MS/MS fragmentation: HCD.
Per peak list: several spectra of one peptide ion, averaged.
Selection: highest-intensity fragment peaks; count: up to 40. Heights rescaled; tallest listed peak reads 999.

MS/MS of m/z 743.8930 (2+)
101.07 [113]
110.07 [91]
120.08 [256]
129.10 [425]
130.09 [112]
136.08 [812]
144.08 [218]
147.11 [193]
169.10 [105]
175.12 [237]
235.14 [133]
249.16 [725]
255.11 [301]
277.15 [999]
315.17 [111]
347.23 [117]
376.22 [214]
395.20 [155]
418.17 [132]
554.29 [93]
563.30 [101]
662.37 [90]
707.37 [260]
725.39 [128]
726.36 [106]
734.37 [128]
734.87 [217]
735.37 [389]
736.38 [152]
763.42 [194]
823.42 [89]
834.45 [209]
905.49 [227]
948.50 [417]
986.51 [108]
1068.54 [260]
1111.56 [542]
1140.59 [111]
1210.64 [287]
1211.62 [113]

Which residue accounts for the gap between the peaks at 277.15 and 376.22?
The spacing comes out at 99.07. That corresponds to valine (V), residue mass 99.07.

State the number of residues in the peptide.
It has 13 residues.

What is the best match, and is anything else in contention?
YLVYNATDTVTVK (confident, 99%)

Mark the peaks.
{"277.15": "b2", "136.08": "immonium Y", "249.16": "a2", "1111.56": "y10", "129.10": "y1-H2O", "948.50": "y9", "1210.64": "y11", "376.22": "b3", "834.45": "y8", "763.42": "y7", "147.11": "y1", "347.23": "y3", "1211.62": "y11 M+1", "130.09": "y1-NH3", "662.37": "y6"}

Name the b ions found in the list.
b2 and b3.

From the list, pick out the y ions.
y1, y3, y6, y7, y8, y9, y10 and y11.

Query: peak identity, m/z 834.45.
The ion at m/z 834.45 is y8, corresponding to the last 8 residues (ATDTVTVK), charge 1+.

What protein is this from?
Colicin I receptor (cirA, P17315), residues 399 to 411.